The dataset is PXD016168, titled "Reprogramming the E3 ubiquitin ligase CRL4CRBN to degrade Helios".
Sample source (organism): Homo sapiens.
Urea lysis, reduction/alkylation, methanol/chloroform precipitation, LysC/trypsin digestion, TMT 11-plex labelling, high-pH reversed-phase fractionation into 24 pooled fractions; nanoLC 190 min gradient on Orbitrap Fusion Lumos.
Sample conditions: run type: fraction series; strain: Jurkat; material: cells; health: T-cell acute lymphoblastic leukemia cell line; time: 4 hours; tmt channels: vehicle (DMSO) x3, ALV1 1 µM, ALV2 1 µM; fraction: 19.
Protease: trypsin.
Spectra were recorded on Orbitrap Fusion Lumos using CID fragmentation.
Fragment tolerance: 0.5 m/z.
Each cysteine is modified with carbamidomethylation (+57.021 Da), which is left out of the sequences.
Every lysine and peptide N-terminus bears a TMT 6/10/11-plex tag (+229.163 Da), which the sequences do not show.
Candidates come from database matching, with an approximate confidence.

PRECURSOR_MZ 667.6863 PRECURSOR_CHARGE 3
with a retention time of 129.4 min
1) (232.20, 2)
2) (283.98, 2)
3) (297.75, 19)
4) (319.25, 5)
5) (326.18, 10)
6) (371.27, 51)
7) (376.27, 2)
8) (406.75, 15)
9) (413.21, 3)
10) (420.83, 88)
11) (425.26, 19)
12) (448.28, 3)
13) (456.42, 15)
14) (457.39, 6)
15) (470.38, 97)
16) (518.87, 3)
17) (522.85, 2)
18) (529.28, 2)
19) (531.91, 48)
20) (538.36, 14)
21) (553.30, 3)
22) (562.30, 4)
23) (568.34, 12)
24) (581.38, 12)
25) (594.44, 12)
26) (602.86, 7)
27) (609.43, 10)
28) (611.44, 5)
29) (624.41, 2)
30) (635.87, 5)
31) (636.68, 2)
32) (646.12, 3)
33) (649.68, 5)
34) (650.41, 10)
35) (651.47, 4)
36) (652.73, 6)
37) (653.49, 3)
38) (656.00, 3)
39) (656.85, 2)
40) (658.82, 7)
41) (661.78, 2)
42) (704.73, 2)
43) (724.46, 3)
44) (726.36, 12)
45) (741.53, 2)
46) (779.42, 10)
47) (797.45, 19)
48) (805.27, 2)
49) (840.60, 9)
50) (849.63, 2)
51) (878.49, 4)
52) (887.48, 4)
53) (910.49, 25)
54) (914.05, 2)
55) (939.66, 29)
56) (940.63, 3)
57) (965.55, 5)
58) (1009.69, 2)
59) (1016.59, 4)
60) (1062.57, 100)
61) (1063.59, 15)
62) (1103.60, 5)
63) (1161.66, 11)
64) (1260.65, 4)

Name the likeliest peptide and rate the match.
GGLHFVVPSVEGSMAER (prob. 0.99)

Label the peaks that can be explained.
b(5)^2+ 371.27, b(6)^2+ 420.83, b(3) 457.39, b(7)^2+ 470.38, b(8)^2+ 518.87, y(10)-H2O^2+ 522.85, y(10)^2+ 531.91, y(11)^2+ 581.38, b(4) 594.44, y(6) 650.41, y(6) isotope 651.47, b(5) 741.53, y(7) 779.42, b(6) 840.60, y(8) 878.49, b(16)^2+ 914.05, b(7) 939.66, b(7) isotope 940.63, y(9) 965.55, y(10) 1062.57, y(10) isotope 1063.59, y(11) 1161.66, y(12) 1260.65

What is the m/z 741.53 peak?
m/z 741.53 is identified as b(5), representing the first 5 residues (GGLHF), charge 1+.

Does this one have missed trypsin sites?
There are none.